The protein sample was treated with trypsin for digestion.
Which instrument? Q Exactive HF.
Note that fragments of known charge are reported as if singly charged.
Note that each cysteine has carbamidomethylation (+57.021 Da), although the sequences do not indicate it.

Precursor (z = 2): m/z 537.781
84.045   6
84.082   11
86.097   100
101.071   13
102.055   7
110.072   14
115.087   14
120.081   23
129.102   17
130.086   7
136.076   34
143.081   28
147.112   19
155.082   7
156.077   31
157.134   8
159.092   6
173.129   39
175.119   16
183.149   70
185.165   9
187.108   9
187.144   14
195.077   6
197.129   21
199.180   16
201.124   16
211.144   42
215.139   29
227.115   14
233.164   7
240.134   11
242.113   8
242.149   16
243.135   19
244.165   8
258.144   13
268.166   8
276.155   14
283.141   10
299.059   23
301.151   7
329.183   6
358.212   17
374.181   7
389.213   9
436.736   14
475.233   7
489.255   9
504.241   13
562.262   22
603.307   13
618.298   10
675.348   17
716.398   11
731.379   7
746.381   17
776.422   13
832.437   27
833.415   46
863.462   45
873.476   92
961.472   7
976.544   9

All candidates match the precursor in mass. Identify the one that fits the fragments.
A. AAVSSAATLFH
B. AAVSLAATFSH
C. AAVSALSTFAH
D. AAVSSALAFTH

Pick C, AAVSALSTFAH.

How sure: 99%
Ions assigned: 86.097: imm(L/I), 833.415: y8, 156.077: y1, 143.081: b2, 120.081: imm(F), 562.262: y5, 746.381: y7, 675.348: y6, 242.149: b3, 227.115: y2, 110.072: imm(H), 115.087: a2, 258.144: internal AVS, 240.134: internal AVS-H2O, 475.233: y4, 374.181: y3, 329.183: b4